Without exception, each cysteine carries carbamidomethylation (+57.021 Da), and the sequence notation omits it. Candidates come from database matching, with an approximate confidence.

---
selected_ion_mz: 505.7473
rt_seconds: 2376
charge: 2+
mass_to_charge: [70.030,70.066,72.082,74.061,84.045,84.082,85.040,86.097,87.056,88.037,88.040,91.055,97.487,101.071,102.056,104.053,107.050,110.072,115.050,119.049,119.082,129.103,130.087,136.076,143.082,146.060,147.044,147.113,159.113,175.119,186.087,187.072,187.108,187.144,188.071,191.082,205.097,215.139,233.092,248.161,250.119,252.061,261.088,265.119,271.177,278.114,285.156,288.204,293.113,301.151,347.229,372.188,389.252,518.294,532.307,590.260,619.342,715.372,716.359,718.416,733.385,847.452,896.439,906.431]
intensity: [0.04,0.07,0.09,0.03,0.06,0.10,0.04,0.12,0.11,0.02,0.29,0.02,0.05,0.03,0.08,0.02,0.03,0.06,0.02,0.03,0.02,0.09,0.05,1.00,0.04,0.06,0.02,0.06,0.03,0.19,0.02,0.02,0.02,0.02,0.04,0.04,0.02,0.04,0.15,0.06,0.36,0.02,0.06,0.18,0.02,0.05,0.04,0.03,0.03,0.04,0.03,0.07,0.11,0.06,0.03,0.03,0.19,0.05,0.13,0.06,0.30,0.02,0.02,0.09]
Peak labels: 74.061 (Imm-T); 84.045 (Imm-E-18); 86.097 (Imm-L/I); 87.056 (a1); 102.056 (Imm-E); 136.076 (Imm-Y); 175.119 (y1); 187.144 (int(TI-28)); 215.139 (int(TI)); 250.119 (a2); 261.088 (b2-17); 271.177 (y2-17); 278.114 (b2); 288.204 (y2); 389.252 (y3); 518.294 (y4); 619.342 (y5); 715.372 (y6-18); 716.359 (y6-17); 733.385 (y6)
Interpretation: NYNTETIR
Chance of being right: 90%
Runners-up: none
PTMs: none
Mass error: -2.8 ppm
Share of listed intensity explained: 56%
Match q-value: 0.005
Measured neutral mass: 1009.480 Da

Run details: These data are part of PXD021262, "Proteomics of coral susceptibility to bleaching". Experimental condition: organism: Montipora capitata; material: coral tissue and skeletal matrix. Proteolytic enzyme: trypsin. The measurements used Q Exactive as the mass spectrometer and HCD for fragmentation.